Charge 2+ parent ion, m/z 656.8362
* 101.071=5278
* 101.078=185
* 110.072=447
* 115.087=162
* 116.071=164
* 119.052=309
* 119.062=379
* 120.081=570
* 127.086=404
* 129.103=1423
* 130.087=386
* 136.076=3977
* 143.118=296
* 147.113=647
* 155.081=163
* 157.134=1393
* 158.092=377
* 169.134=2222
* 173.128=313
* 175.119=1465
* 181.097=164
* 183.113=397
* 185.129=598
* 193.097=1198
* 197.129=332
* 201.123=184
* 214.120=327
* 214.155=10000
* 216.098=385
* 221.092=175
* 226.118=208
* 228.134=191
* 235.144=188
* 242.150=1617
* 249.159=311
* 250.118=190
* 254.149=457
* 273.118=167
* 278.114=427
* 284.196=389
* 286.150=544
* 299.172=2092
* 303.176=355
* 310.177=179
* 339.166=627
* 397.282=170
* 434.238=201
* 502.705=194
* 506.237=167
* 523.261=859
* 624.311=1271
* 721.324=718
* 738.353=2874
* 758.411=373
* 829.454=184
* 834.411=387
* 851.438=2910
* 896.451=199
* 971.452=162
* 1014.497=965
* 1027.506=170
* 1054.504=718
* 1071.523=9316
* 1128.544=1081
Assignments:
175.12  y1 +R
303.18  y2 +Q
523.26  y4 +GY
624.31  y5 +T
738.35  y6 +N
851.44  y7 +L
1014.50  y8 +Y
1071.52  y9 +G
242.15  b2 +(+57.02)-AI
299.17  b3 +G
158.09  y1-NH3
286.15  y2-NH3
506.24  y4-NH3
721.32  y6-NH3
834.41  y7-NH3
1054.50  y9-NH3
101.07  a1
214.16  a2
193.10  internal GY-CO
216.10  internal NT
221.09  internal GY
228.13  internal LN
273.12  internal NTG
136.08  imm(Y)
Peptide: (+57.02)-AIGYLNTGYQR
Chance of being right: 0.70
Observed mass: 1311.658 Da

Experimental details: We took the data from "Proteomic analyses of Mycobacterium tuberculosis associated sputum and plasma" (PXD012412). The study covers Mycobacterium tuberculosis and Homo sapiens. Sample conditions: extract: FASP tryptic digest. The proteins underwent trypsin digestion. Spectra were acquired by HCD fragmentation; the instrument was Q Exactive.